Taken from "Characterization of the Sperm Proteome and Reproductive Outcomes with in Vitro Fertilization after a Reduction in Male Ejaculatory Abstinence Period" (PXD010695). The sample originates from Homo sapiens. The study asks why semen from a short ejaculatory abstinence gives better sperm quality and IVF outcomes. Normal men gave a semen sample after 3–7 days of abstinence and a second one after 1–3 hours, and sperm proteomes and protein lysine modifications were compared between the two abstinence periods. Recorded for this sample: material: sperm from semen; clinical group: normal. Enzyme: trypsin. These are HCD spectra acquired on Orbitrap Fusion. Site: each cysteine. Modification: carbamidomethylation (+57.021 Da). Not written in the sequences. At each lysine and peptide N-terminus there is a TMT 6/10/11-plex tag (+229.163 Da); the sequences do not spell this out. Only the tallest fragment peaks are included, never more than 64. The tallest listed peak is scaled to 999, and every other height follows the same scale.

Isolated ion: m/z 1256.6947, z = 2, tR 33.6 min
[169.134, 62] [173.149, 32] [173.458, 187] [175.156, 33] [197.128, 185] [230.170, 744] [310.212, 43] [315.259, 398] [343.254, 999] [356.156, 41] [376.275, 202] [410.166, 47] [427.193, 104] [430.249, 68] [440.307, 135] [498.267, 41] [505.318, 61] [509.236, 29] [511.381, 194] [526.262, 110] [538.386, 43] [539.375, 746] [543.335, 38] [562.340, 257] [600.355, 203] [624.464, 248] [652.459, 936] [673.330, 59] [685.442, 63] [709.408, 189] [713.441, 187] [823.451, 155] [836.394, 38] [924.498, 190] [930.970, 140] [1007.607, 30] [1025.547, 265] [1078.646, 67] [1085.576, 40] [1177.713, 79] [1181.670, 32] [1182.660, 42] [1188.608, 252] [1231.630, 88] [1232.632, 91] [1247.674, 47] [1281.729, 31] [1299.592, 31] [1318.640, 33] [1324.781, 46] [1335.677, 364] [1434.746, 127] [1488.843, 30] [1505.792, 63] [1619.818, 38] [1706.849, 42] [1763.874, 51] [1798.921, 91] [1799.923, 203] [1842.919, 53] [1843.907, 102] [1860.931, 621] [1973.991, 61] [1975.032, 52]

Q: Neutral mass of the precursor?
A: That works out to 2511.375 Da: (m/z − 1.00728) × 2.

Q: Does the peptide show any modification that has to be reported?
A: No.

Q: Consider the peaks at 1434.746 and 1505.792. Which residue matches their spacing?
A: Measured gap 71.046 versus residue mass 71.037: a match to alanine (A).

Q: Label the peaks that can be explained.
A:
mz,ion
169.13,int. PV-CO
197.13,int. PV
230.17,tag ion
310.21,int. PVI
315.26,a1
343.25,b1
356.16,int. PGSN
376.28,y1
427.19,int. PGSNA
440.31,b2
505.32,y2
511.38,a3
526.26,int. PGSNAV
539.38,b3
562.34,y3
624.46,a4
652.46,b4
709.41,y4
823.45,y5
924.50,y6
930.97,y15 2+
1007.61,b8
1025.55,y7
1078.65,b9
1085.58,y18 2+
1177.71,b10
1188.61,y8
1318.64,y9-NH3
1324.78,b11
1335.68,y9
1434.75,y10
1505.79,y11
1619.82,y12
1706.85,y13
1763.87,y14
1842.92,y15-H2O
1843.91,y15-NH3
1860.93,y15

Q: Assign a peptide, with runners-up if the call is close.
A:
1) LPVIPGSNAVFYTTNFGEK | almost certain

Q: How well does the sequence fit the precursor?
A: The deviation from the calculated m/z of 1256.6962 is -1.2 ppm.